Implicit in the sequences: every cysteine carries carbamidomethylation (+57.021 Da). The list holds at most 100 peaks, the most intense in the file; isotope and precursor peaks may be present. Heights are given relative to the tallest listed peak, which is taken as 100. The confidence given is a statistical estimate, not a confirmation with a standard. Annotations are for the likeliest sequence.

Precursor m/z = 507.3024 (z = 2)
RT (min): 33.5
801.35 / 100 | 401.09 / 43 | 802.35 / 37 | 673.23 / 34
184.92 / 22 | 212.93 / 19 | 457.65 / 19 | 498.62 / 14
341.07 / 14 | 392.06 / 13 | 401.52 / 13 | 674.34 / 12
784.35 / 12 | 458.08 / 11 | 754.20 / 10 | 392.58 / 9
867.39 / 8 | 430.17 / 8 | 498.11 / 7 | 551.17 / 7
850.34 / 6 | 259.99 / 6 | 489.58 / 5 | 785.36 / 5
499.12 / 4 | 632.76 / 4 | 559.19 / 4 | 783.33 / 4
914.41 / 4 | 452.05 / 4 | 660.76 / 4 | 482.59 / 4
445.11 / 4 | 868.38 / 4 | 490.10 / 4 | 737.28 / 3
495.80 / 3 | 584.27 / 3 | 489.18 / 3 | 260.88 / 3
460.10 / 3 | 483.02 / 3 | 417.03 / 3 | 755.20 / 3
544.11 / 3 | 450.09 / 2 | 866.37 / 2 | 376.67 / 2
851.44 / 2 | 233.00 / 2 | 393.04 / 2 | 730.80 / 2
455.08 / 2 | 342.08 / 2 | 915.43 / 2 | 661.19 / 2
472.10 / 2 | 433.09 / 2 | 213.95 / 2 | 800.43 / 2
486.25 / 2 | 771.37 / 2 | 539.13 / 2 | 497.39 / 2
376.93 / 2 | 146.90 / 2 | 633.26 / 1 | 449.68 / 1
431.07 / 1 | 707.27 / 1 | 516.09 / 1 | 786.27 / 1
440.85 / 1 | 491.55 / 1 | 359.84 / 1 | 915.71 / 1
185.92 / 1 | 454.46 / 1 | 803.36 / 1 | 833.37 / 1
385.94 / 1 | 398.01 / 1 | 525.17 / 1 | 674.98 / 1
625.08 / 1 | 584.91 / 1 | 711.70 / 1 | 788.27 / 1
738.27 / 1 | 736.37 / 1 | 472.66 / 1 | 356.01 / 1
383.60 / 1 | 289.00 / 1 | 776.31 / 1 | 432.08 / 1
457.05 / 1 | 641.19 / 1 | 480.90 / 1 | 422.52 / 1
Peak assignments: [(259.99, "y2+ +IK"), (430.17, "y4+ +GL"), (559.19, "y5+ +E"), (673.23, "y6+ +N"), (801.35, "y7+ +Q"), (401.09, "y7++"), (914.41, "y8+ +L"), (457.65, "y8++"), (212.93, "b2+ +VL"), (341.07, "b3+ +Q"), (584.27, "b5+ +NE"), (754.20, "b7+ +GL"), (867.39, "b8+ +I"), (783.33, "y7-H2O+"), (784.35, "y7-NH3+"), (392.06, "y7-H2O++"), (737.28, "b7-NH3+"), (850.34, "b8-NH3+"), (184.92, "a2+"), (431.07, "y4+ isotope"), (674.34, "y6+ isotope"), (738.27, "b7-NH3+ isotope"), (755.20, "b7+ isotope"), (785.36, "y7-NH3+ isotope"), (802.35, "y7+ isotope"), (851.44, "b8-NH3+ isotope"), (868.38, "b8+ isotope"), (915.43, "y8+ isotope")]
Candidates, best first:
#1 VLQNEGLIK (99%)
Modifications: none; Formula: C45H80N12O14; Theoretical neutral mass: 1012.5917 Da; Explained intensity: 68%; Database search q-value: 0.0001; Residues the ladder does not order: G6-L7

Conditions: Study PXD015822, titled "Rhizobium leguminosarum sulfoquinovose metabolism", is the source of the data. The sample is from Rhizobium cf. leguminosarum. Sample conditions: material: whole cell lysate; treatment: sulfoquinovose. Digestion was done with trypsin. For these measurements the instrument was LTQ Orbitrap Elite and fragmentation was done by CID. Fragment tolerance: 0.5 m/z.